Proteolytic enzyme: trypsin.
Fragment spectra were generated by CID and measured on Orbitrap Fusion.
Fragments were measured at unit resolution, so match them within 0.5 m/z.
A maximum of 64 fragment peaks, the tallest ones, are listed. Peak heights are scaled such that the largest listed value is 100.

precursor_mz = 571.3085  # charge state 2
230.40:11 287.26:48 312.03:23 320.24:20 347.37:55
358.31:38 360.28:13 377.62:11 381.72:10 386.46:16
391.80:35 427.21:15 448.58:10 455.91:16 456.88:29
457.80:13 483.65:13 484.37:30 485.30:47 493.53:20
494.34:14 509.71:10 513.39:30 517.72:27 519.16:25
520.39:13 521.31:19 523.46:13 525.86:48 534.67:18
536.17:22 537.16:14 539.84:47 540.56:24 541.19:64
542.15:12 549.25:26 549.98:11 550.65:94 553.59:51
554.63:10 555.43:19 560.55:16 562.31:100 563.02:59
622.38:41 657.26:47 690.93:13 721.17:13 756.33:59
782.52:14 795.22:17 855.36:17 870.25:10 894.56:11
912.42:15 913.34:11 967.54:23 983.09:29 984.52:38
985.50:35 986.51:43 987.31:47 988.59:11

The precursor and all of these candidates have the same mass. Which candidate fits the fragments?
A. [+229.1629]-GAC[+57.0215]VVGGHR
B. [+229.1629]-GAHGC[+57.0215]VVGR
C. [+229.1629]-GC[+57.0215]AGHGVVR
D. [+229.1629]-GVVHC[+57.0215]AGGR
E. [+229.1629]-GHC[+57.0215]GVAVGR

D

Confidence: almost certain, 99%
Peak assignments:
- 287.26: b1+
- 358.31: a2+
- 360.28: y4+
- 391.80: b5++
- 484.37: b8++
- 485.30: b3+
- 562.31: parent-H2O++
- 622.38: b4+
- 657.26: y6+
- 756.33: y7+
- 782.52: b5+
- 855.36: y8+
- 967.54: b8+